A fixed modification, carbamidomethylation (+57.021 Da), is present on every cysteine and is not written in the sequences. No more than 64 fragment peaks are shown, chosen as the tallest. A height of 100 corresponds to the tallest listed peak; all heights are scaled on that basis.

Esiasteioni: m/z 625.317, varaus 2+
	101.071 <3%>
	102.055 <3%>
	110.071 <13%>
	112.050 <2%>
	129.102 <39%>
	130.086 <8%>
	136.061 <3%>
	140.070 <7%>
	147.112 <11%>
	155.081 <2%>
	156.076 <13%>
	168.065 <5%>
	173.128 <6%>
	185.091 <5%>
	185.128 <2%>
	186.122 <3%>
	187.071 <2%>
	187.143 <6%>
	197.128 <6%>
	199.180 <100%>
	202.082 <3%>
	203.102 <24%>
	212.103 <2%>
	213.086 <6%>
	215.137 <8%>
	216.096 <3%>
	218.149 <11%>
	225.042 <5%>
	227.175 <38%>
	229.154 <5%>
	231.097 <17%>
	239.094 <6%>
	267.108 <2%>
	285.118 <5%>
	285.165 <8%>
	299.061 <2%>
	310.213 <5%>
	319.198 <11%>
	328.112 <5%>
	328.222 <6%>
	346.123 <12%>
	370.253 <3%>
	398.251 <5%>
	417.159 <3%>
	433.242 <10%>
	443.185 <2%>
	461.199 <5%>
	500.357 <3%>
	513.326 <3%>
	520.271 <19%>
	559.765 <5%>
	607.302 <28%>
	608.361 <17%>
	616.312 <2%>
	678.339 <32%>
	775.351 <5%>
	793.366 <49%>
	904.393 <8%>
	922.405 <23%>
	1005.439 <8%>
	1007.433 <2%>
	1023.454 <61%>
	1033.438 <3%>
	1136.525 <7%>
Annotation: 147.112 (y1 +K) | 218.149 (y2 +A) | 319.198 (y3 +T) | 433.242 (y4 +N) | 520.271 (y5 +S) | 607.302 (y6 +S) | 678.339 (y7 +A) | 793.366 (y8 +D) | 922.405 (y9 +E) | 1023.454 (y10 +T) | 227.175 (b2 +LL) | 328.222 (b3 +T) | 129.102 (y1-18) | 130.086 (y1-17) | 775.351 (y8-18) | 904.393 (y9-18) | 1005.439 (y10-18) | 559.765 (y11-18^2+) | 310.213 (b3-18) | 199.180 (a2) | 616.312 (precursor-18^2+) | 187.071 (int. DA) | 187.143 (int. LT-28) | 197.128 (int. LT-18) | 202.082 (int. SN) | 203.102 (int. TE-28) | 213.086 (int. TE-18) | 215.137 (int. LT) | 216.096 (int. NT) | 231.097 (int. TE) | 328.112 (int. TED-18) | 346.123 (int. TED) | 417.159 (int. TEDA) | 102.055 (imm E)
Suggested sequence: LLTEDASSNTAK
Reliability: very strong, 99%
Runners-up: none
Elemental formula: C51H88N14O22; Explained intensity: 80%; Bonds covered: 10 of 11; Taxon: Bacillus subtilis; Peptide ends: one end was not made by the enzyme

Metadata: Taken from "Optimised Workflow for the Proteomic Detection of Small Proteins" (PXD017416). The sample was prepared from Bacillus subtilis subsp. subtilis str. 168. Sample conditions: strain: 168 trp+; material: cells (intracellular proteins); extract: Lys-C digest; method: Q Exactive, HCD. Peptide fragmentation: HCD.